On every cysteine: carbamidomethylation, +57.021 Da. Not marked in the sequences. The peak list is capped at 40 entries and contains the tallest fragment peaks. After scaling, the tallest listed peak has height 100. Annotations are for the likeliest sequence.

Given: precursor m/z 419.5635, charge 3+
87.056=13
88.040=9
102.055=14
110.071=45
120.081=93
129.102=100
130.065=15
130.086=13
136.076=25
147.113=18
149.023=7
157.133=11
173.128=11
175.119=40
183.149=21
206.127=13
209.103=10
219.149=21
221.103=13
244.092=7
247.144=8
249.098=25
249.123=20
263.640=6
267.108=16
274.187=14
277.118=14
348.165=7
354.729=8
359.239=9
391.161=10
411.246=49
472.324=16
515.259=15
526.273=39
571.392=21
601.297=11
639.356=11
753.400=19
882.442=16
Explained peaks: 175.119 = y1 +R, 274.187 = y2 +V, 411.246 = y3 +H, 206.127 = y3(2+), 526.273 = y4 +D, 263.640 = y4(2+), 639.356 = y5 +I, 753.400 = y6 +N, 601.297 = b5-NH3, 87.056 = imm(N), 88.040 = imm(D), 110.071 = imm(H), 120.081 = imm(F)
Top candidate: KIFDNIDHVR
Probability: 99%
Runners-up: none
Precursor mass error: +1.1 ppm
Share of listed intensity explained: 44%
Bond coverage: 6 of 9
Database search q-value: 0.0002
Protein: Cysteine desulfurase IscS (iscS, A0A1H2SK07)
Position in protein: 275-284
Species: Tepidimicrobium xylanilyticum
Neutral mass: 1255.669 Da

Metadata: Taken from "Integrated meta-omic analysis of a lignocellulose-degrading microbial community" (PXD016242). The proteins were cleaved with trypsin. Fragmentation by HCD; spectra measured on Q Exactive.